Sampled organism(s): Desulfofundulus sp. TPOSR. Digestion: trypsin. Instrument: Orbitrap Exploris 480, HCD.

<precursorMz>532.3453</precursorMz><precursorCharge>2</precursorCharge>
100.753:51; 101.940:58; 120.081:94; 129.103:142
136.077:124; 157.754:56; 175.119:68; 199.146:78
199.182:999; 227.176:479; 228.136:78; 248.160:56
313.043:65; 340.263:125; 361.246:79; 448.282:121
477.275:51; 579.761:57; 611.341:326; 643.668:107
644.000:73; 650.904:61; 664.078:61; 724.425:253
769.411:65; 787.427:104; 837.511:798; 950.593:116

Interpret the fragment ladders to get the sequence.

A precursor at m/z 532.3453 with charge 2+ means a neutral mass of 1062.676 Da.

With water plus a proton (19.018) as the starting point, the y ladder from the C-terminus reads:
y2 248.160: +229.142 = a gap (could be K + T, in either order)
y3 361.246: +113.086 = L/I
y4 448.282: +87.036 = S
y5 611.341: +163.059 = Y
y6 724.425: +113.084 = L/I
y7 837.511: +113.086 = L/I
y8 950.593: +113.082 = L/I
From: last y ion; to: whole peptide (MH+); difference: 113.09 = L/I

From the N-terminus, the b series, with one proton (1.007) as its origin:
b2 227.176: +226.169 = maybe L/I + L/I
b3 340.263: +113.087 = L/I

Together the steps give LLLLYSL<gap 229.142>, with each open stretch written as its mass. Read L as L or I.

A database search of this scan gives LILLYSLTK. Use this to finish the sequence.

TK weighs 229.143, for the gap of 229.142.
Calculated mass 1062.669 Da; observed 1062.676 Da.

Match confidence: 0.99
Annotation: 248.160 is y2+, 361.246 is y3+, 448.282 is y4+, 611.341 is y5+, 724.425 is y6+, 837.511 is y7+, 950.593 is y8+, 227.176 is b2+, 340.263 is b3+, 129.103 is y1-H2O+, 199.182 is a2+, 477.275 is internal LLYS, 136.077 is immonium Y